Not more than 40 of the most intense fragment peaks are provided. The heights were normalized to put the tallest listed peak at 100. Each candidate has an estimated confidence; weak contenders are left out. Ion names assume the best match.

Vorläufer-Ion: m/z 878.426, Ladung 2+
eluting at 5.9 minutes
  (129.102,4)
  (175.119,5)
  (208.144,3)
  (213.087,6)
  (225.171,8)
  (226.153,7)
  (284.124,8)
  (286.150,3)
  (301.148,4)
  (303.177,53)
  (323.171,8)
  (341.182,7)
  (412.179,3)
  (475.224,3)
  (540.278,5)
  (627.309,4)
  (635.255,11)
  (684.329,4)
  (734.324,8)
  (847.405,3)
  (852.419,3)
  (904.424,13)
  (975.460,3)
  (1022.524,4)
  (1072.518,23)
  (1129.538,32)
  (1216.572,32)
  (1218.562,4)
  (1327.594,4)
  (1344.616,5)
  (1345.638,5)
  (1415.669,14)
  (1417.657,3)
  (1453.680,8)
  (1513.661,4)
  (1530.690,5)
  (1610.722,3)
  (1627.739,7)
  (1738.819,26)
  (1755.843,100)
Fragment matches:
  175.119 y1
  208.144 b2-H2O
  213.087 int(PD)
  226.153 b2
  284.124 int(PDA)
  286.150 y2-NH3
  303.177 y2
  323.171 b3-H2O
  341.182 b3
  412.179 int(PDAQ)
  475.224 y4
  540.278 b5
  627.309 b6
  635.255 y5
  684.329 b7
  734.324 y6
  847.405 y7
  852.419 b9
  904.424 y8
  975.460 y9
  1022.524 b11
  1072.518 y10
  1129.538 y11
  1216.572 y12
  1327.594 y13-NH3
  1344.616 y13
  1415.669 y14
  1453.680 b15
  1513.661 y15-NH3
  1530.690 y15
  1610.722 y16-NH3
  1627.739 y16
  1755.843 p
Proposed peptide: KPDAQSGPAGLVC(+57.02)GDQR, probability 99%
Calculated mass: 1754.8370 Da
Explained intensity: 88%
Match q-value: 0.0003
Precursor neutral mass: 1754.837 Da
Order not fixed by the main ion series: G14-D15

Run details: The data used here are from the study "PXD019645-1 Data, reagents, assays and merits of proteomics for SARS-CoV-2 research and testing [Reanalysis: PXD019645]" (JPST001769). Digestion of the proteins employed trypsin. Spectra from Orbitrap Fusion Lumos.